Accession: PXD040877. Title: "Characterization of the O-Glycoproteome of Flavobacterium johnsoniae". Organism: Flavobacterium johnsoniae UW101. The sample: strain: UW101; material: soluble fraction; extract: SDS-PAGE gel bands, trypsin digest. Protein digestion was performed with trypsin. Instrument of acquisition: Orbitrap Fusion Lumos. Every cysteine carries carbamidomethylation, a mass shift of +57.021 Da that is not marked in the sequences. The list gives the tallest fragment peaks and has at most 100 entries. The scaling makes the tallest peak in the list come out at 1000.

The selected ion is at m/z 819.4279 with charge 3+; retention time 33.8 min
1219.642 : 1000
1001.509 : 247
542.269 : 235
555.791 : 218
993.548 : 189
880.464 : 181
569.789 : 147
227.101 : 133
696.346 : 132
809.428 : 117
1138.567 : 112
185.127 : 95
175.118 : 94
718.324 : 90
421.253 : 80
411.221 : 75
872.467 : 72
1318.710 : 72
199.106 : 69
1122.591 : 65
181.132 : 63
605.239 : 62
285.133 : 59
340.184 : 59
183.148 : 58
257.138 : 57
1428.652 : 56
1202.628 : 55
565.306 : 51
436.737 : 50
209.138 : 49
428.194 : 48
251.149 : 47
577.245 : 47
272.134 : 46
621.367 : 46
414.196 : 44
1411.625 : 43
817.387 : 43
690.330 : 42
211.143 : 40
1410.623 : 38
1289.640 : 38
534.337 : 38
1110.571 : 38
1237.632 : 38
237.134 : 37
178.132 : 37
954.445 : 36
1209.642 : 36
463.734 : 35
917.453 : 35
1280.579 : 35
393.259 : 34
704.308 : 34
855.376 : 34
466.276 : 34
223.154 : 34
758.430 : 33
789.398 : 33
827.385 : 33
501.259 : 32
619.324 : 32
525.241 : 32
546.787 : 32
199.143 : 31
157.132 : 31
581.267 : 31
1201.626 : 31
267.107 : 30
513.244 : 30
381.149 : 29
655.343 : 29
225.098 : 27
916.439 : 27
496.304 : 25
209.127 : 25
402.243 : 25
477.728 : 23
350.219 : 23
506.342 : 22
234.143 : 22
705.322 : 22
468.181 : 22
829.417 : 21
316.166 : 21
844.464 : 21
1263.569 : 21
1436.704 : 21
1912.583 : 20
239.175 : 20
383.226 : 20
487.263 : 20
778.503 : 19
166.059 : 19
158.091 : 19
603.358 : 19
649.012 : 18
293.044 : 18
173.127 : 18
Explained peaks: 1219.64 = y10, 1001.51 = b9, 993.55 = y8, 880.46 = y7, 569.79 = b10 2+, 227.10 = internal-PE, 696.35 = y5, 809.43 = y6, 1138.57 = b10, 185.13 = b2, 175.12 = y1, 421.25 = b4, 411.22 = internal-PEIA, 872.47 = b8, 1318.71 = y11, 199.11 = internal-PE-CO, 1122.59 = y9, 340.18 = internal-PEI, 565.31 = y4, 436.74 = b8 2+, 209.14 = internal-VH-CO, 251.15 = internal-HL, 272.13 = y2-NH3, 621.37 = b6, 534.34 = b5, 1110.57 = a10, 1237.63 = b11, 237.13 = internal-VH, 1209.64 = a11, 393.26 = a4, 223.15 = internal-HL-CO, 758.43 = b7, 501.26 = b9 2+, 619.32 = b11 2+, 157.13 = a2, 1201.63 = y10-H2O, 267.11 = internal-EH, 381.15 = internal-HNE, 655.34 = internal-PEIAIM, 225.10 = internal-SH, 402.24 = y3, 350.22 = internal-VHL, 506.34 = a5, 468.18 = internal-SHNE, 316.17 = internal-AIM, 158.09 = y1-NH3, 603.36 = b6-H2O
Interpretation: LAVHLSHNEHVPEIAIMYLNR
Posterior probability: 99%
Modifications: none | Precursor error: -7.1 ppm | Species: Flavobacterium johnsoniae | Neutral mass: 2455.262 Da | Residues whose order the peaks leave open: L1-A2, V3-H4, L19-N20